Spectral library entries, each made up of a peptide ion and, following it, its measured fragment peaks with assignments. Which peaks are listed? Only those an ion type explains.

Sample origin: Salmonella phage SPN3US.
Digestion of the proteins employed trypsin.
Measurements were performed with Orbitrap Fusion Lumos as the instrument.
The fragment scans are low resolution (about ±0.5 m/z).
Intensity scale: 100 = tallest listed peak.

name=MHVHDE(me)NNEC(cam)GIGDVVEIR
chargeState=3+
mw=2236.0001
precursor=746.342
110.07   11 [imm H]
175.18   19 [y1]
253.10   4 [b4^2]
269.06   23 [b2]
271.16   6 [y2-17]
288.20   26 [y2]
368.22   16 [b3]
382.11   5 [b6^2]
417.33   8 [y3]
439.28   12 [b7^2]
496.18   23 [b8^2]
505.21   9 [b4]
516.30   16 [y4]
551.87   13 [b9-18^2]
560.77   19 [b9^2]
615.34   41 [y5]
616.25   5 [y5 isotope]
620.24   13 [b5]
640.74   6 [b10^2]
669.30   8 [b11^2]
730.29   14 [y6]
763.31   9 [b6]
787.39   100 [y7]
788.28   19 [y7 isotope]
877.35   11 [b7]
900.49   18 [y8]
957.48   38 [y9]
958.53   7 [y9 isotope]
991.33   9 [b8]
1117.46   23 [y10]
1118.42   5 [y10 isotope]
1120.35   10 [b9]
Conf.: highly likely

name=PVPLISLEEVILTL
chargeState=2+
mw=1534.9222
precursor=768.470
132.11   13 [y1]
169.07   53 [a2]
197.14   36 [b2]
215.08   48 [y2-18]
233.20   100 [y2]
294.19   8 [b3]
346.22   11 [y3]
379.15   7 [a4]
407.15   17 [b4]
441.18   20 [y4-18]
459.20   15 [y4]
492.30   13 [a5]
520.26   31 [b5]
558.19   19 [y5]
589.30   10 [b6-18]
607.25   11 [b6]
702.33   10 [b7-18]
720.39   15 [b7]
849.38   47 [b8]
850.39   10 [b8 isotope]
950.39   8 [a9]
978.35   93 [b9]
979.30   8 [b9 isotope]
1077.43   76 [b10]
1190.64   11 [b11]
Conf.: almost certain